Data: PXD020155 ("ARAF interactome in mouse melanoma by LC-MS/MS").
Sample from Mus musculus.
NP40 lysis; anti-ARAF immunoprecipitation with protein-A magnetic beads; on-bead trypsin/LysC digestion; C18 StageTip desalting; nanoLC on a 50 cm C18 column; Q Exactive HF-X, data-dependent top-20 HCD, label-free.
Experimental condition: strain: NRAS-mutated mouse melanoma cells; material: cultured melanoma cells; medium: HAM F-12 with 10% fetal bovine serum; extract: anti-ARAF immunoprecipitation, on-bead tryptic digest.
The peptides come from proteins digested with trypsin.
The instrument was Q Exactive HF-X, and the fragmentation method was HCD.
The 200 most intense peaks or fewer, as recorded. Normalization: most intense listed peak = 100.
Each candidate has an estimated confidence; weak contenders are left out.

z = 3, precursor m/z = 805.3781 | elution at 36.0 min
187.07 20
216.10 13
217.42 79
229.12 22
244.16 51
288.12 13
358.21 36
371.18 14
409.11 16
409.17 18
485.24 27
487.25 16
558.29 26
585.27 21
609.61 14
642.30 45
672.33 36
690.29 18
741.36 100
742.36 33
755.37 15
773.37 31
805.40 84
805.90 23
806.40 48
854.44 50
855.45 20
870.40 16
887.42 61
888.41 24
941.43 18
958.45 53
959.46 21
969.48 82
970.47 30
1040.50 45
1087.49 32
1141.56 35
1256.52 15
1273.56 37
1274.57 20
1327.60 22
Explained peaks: 244.16: y2 | 358.21: y3 | 487.25: y4 | 558.29: y5 | 672.33: y6 | 773.37: y7 | 887.42: y8 | 958.45: y9 | 1087.49: y10 | 1273.56: y12 | 585.27: b6 | 642.30: b7 | 741.36: b8 | 371.18: b8++ | 854.44: b9 | 969.48: b10 | 485.24: b10++ | 1040.50: b11 | 1141.56: b12 | 755.37: y7-H2O | 870.40: y8-NH3 | 941.43: y9-NH3 | 1256.52: y12-NH3 | 187.07: internal DA | 216.10: internal NT | 229.12: internal LD | 288.12: internal DAT | 742.36: b8 isotope | 855.45: b9 isotope | 888.41: y8 isotope | 1274.57: y12 isotope
Proposed sequence: RAQGGDGVLDATGEEANTNAENPK [near certain]
Elemental formula: C96H156N32O41
Monoisotopic mass: 2413.1106 Da
Protein: Putative ATP-dependent RNA helicase DHX57 (Dhx57, Q6P5D3)
Protein positions: 1190-1213
Order not fixed by the main ion series: R1-D6, G13-E14, P23-K24